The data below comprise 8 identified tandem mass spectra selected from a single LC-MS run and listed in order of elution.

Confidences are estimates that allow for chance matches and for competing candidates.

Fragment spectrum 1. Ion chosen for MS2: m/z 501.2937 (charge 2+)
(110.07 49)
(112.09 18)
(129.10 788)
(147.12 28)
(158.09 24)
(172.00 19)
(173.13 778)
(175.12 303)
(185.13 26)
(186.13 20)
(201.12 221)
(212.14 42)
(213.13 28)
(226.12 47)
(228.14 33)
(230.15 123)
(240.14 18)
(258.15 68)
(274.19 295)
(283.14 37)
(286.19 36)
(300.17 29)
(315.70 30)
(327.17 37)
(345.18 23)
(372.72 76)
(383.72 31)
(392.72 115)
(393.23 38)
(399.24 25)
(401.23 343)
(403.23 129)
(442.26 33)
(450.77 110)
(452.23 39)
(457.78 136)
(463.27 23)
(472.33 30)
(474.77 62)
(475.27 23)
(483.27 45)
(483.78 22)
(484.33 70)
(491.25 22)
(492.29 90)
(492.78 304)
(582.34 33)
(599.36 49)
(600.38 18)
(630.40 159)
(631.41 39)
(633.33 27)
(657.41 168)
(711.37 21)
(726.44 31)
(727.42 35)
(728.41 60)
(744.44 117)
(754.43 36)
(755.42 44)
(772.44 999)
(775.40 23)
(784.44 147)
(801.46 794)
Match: SLGNKVEVR
How sure: 0.99
Formula: C42H76N14O14
Calculated monoisotopic mass: 1000.5665 Da
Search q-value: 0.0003
Observed mass: 1000.573 Da
Annotation: 175.12 [y1], 274.19 [y2], 403.23 [y3], 630.40 [y5], 315.70 [y5²⁺], 744.44 [y6], 372.72 [y6²⁺], 801.46 [y7], 401.23 [y7²⁺], 457.78 [y8²⁺], 201.12 [b2], 258.15 [b3], 599.36 [b6], 158.09 [y1-NH3], 784.44 [y7-NH3], 392.72 [y7-NH3²⁺], 240.14 [b3-H2O], 711.37 [b7-NH3], 173.13 [a2], 230.15 [a3], 492.29 [precursor-H2O²⁺], 492.78 [precursor-NH3²⁺], 300.17 [internal GNK], 112.09 [imm R-NH3]

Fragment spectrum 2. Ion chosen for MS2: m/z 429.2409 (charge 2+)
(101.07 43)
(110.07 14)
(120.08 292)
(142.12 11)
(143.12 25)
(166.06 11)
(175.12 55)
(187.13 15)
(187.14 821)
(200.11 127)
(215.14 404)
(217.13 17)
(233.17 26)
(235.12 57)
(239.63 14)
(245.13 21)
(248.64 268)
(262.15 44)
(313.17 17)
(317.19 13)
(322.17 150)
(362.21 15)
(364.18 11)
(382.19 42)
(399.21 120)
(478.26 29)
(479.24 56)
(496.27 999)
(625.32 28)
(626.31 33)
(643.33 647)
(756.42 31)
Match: TLFPHSR
How sure: 0.90
Formula: C39H60N12O10
Calculated monoisotopic mass: 856.4555 Da
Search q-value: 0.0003
Observed mass: 856.467 Da
Annotation: 175.12 [y1], 262.15 [y2], 399.21 [y3], 496.27 [y4], 248.64 [y4²⁺], 643.33 [y5], 322.17 [y5²⁺], 756.42 [y6], 215.14 [b2], 362.21 [b3], 382.19 [y3-NH3], 478.26 [y4-H2O], 479.24 [y4-NH3], 239.63 [y4-H2O²⁺], 625.32 [y5-H2O], 626.31 [y5-NH3], 313.17 [y5-H2O²⁺], 187.14 [a2], 217.13 [internal FP-CO], 235.12 [internal PH], 245.13 [internal FP], 110.07 [imm H], 120.08 [imm F]

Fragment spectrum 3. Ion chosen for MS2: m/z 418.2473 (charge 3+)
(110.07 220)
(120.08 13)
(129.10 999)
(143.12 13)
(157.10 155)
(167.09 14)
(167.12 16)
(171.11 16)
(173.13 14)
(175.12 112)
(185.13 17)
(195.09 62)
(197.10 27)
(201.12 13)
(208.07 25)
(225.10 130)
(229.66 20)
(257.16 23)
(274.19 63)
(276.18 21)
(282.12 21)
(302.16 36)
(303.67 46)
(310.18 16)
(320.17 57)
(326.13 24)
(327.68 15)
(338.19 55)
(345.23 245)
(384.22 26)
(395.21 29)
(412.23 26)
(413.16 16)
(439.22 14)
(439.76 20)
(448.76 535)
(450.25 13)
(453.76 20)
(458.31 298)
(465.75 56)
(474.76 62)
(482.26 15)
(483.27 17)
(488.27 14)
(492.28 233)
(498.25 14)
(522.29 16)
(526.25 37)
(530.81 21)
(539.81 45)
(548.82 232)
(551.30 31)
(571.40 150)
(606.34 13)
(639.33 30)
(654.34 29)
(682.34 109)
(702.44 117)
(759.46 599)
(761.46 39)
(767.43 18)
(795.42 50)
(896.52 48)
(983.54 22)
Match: GVLSHGMILAVR
How sure: 0.99
Formula: C55H97N17O14S
Calculated monoisotopic mass: 1251.7122 Da
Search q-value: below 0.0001
Observed mass: 1251.720 Da
Annotation: 175.12 [y1], 274.19 [y2], 345.23 [y3], 458.31 [y4], 229.66 [y4²⁺], 571.40 [y5], 702.44 [y6], 759.46 [y7], 896.52 [y8], 448.76 [y8²⁺], 983.54 [y9], 492.28 [y9²⁺], 548.82 [y10²⁺], 157.10 [b2], 551.30 [b6], 682.34 [b7], 795.42 [b8], 539.81 [b11²⁺], 257.16 [y2-NH3], 483.27 [y9-H2O²⁺], 530.81 [b11-H2O²⁺], 129.10 [a2], 654.34 [a7], 767.43 [a8], 143.12 [internal AV-CO], 167.09 [internal HG-CO], 171.11 [internal AV], 173.13 [internal LS-CO], 185.13 [internal LA], 195.09 [internal HG], 197.10 [internal SH-CO], 201.12 [internal LS], 225.10 [internal SH], 282.12 [internal SHG], 320.17 [internal LSH-H2O], 326.13 [internal HGM], 338.19 [internal LSH], 395.21 [internal LSHG], 413.16 [internal SHGM], 439.22 [internal HGMI], 110.07 [imm H]

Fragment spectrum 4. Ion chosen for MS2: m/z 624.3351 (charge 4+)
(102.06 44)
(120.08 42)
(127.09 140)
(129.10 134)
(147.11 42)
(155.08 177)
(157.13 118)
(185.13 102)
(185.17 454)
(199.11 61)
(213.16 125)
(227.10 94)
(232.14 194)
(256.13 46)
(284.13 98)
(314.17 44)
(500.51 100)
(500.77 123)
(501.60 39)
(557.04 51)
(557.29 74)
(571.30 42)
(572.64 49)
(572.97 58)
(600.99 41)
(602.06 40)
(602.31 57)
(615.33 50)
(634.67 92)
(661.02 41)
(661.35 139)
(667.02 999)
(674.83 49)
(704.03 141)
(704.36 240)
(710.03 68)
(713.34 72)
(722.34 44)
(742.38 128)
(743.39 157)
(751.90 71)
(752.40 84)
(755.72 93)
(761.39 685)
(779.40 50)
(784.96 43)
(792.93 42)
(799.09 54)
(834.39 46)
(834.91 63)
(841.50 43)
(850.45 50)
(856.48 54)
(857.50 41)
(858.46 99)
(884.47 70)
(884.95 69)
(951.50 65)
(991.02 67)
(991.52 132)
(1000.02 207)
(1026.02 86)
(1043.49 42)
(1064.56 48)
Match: VIGPEPWNVAYVQPSRRPTDGR
How sure: 0.90
Formula: C111H172N34O32
Calculated monoisotopic mass: 2493.2877 Da
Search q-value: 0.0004
Observed mass: 2493.311 Da
Annotation: 232.14 [y2], 751.90 [y13²⁺], 501.60 [y13³⁺], 858.46 [y15²⁺], 572.64 [y15³⁺], 951.50 [y16²⁺], 634.67 [y16³⁺], 1000.02 [y17²⁺], 667.02 [y17³⁺], 1064.56 [y18²⁺], 710.03 [y18³⁺], 742.38 [y19³⁺], 557.04 [y19⁴⁺], 761.39 [y20³⁺], 799.09 [y21³⁺], 213.16 [b2], 743.39 [y13-NH3²⁺], 792.93 [y14-NH3²⁺], 991.02 [y17-H2O²⁺], 991.52 [y17-NH3²⁺], 185.17 [a2], 127.09 [internal GP-CO], 155.08 [internal GP], 199.11 [internal PT], 227.10 [internal PE], 284.13 [internal GPE], 102.06 [imm E], 572.97 [y15³⁺+i], 752.40 [y13²⁺+i]

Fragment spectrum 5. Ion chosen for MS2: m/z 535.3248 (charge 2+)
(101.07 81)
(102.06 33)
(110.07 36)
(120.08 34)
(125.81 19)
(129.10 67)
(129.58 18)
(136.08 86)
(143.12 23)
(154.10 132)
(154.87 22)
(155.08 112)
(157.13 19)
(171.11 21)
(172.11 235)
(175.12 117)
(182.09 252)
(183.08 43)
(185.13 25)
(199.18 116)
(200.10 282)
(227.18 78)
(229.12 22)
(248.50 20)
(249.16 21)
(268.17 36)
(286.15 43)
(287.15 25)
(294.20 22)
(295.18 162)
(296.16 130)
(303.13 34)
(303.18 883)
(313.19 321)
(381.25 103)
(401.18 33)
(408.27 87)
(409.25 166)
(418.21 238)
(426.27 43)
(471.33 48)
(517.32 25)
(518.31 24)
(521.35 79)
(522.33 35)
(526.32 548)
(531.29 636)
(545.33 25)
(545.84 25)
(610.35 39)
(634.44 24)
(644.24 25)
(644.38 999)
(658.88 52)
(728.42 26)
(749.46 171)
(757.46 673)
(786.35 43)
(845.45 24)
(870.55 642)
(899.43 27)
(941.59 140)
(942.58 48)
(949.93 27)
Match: QALLLLDQR
How sure: 0.99
Formula: C47H84N14O14
Calculated monoisotopic mass: 1068.6291 Da
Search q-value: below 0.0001
Observed mass: 1068.635 Da
Annotation: 175.12 [y1], 303.18 [y2], 418.21 [y3], 531.29 [y4], 644.38 [y5], 757.46 [y6], 870.55 [y7], 941.59 [y8], 200.10 [b2], 313.19 [b3], 426.27 [b4], 286.15 [y2-NH3], 401.18 [y3-NH3], 182.09 [b2-H2O], 183.08 [b2-NH3], 295.18 [b3-H2O], 296.16 [b3-NH3], 408.27 [b4-H2O], 409.25 [b4-NH3], 521.35 [b5-H2O], 522.33 [b5-NH3], 634.44 [b6-H2O], 749.46 [b7-H2O], 101.07 [a1], 172.11 [a2], 526.32 [precursor-H2O²⁺], 157.13 [internal AL-CO], 185.13 [internal AL], 199.18 [internal LL-CO], 227.18 [internal LL], 229.12 [internal LD]

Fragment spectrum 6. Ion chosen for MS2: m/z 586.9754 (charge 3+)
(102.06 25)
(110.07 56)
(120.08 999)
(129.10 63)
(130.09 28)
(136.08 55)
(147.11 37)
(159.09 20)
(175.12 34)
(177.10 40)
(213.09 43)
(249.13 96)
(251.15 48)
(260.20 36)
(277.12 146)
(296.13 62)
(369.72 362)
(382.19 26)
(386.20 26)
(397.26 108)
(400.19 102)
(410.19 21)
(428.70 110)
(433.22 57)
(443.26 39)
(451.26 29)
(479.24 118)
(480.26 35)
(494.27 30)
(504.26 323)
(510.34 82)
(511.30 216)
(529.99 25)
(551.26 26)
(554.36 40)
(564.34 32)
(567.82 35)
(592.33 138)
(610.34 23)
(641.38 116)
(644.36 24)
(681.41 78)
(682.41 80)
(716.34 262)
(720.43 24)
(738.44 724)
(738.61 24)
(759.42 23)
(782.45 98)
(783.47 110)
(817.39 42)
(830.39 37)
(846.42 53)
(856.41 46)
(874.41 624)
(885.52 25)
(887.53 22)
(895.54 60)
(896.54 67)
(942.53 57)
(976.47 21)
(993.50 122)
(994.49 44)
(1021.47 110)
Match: RFEAPDTGFPMLHLK
How sure: 0.99
Formula: C81H123N21O21S
Calculated monoisotopic mass: 1757.8923 Da
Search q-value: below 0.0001
Observed mass: 1757.904 Da
Annotation: 147.11 [y1], 260.20 [y2], 397.26 [y3], 510.34 [y4], 641.38 [y5], 738.44 [y6], 369.72 [y6²⁺], 443.26 [y7²⁺], 942.53 [y8], 433.22 [b3], 504.26 [b4], 716.34 [b6], 817.39 [b7], 874.41 [b8], 129.10 [y1-H2O], 130.09 [y1-NH3], 400.19 [b7-H2O²⁺], 856.41 [b8-H2O], 428.70 [b8-H2O²⁺], 551.26 [b10-NH3²⁺], 846.42 [a8], 213.09 [internal PD], 249.13 [internal FE-CO], 251.15 [internal LH], 277.12 [internal FE], 382.19 [internal MLH], 479.24 [internal PMLH], 592.33 [internal PMLHL], 102.06 [imm E], 110.07 [imm H], 120.08 [imm F]

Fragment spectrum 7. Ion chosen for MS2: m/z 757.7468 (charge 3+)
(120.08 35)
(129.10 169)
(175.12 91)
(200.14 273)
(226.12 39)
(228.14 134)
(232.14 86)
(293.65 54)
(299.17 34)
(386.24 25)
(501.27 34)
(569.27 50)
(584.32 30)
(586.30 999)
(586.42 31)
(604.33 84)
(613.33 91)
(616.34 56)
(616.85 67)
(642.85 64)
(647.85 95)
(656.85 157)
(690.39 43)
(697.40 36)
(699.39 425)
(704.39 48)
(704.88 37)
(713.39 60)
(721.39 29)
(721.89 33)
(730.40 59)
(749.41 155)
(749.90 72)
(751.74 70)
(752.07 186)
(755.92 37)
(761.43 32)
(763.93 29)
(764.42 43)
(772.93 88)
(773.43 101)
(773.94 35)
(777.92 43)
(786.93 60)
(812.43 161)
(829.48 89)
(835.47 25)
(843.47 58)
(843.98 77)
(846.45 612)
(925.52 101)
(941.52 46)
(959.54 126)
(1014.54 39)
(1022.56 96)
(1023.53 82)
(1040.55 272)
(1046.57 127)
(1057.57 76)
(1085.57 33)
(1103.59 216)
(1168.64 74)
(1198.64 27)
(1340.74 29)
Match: NLAERLDLDKGSIFIPQEGR
How sure: 0.99
Formula: C99H163N29O32
Calculated monoisotopic mass: 2270.2019 Da
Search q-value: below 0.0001
Observed mass: 2270.219 Da
Annotation: 175.12 [y1], 232.14 [y2], 586.30 [y5], 293.65 [y5²⁺], 699.39 [y6], 846.45 [y7], 959.54 [y8], 1046.57 [y9], 1103.59 [y10], 616.34 [y11²⁺], 730.40 [y13²⁺], 1022.56 [y18²⁺], 228.14 [b2], 299.17 [b3], 584.32 [b5], 697.40 [b6], 812.43 [b7], 925.52 [b8], 1040.55 [b9], 1168.64 [b10], 613.33 [b11²⁺], 656.85 [b12²⁺], 713.39 [b13²⁺], 786.93 [b14²⁺], 843.47 [b15²⁺], 569.27 [y5-NH3], 941.52 [y8-H2O], 1085.57 [y10-H2O], 721.39 [y13-H2O²⁺], 721.89 [y13-NH3²⁺], 604.33 [b11-H2O²⁺], 647.85 [b12-H2O²⁺], 704.39 [b13-H2O²⁺], 704.88 [b13-NH3²⁺], 777.92 [b14-H2O²⁺], 200.14 [a2], 751.74 [precursor-H2O³⁺], 752.07 [precursor-NH3³⁺], 226.12 [internal PQ], 386.24 [internal KGSI], 120.08 [imm F], 843.98 [b15²⁺+i]

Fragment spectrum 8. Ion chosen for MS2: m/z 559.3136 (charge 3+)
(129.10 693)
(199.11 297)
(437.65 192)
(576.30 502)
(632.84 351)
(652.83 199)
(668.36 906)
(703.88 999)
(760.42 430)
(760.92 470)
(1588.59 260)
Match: GVLAALAGLYEETGRR
How sure: 0.90
Formula: C73H122N22O23
Calculated monoisotopic mass: 1674.9053 Da
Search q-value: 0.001
Observed mass: 1674.919 Da
Annotation: 576.30 [y10²⁺], 632.84 [y11²⁺], 668.36 [y12²⁺], 703.88 [y13²⁺], 760.42 [y14²⁺], 129.10 [a2], 760.92 [y14²⁺+i]

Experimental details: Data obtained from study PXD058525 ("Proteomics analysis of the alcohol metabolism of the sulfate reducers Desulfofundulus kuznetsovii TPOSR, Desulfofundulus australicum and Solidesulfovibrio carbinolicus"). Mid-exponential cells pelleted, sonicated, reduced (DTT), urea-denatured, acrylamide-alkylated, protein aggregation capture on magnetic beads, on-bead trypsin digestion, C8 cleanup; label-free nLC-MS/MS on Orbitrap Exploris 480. The sample: material: cells; genotype: wild type; treatment: electron donor: ethanol; dose: 20 mM; medium: sulfate basal medium with cobalt and vitamin B12; time: mid-exponential phase. The sample was digested using trypsin. Data were collected with HCD fragmentation on Orbitrap Exploris 480.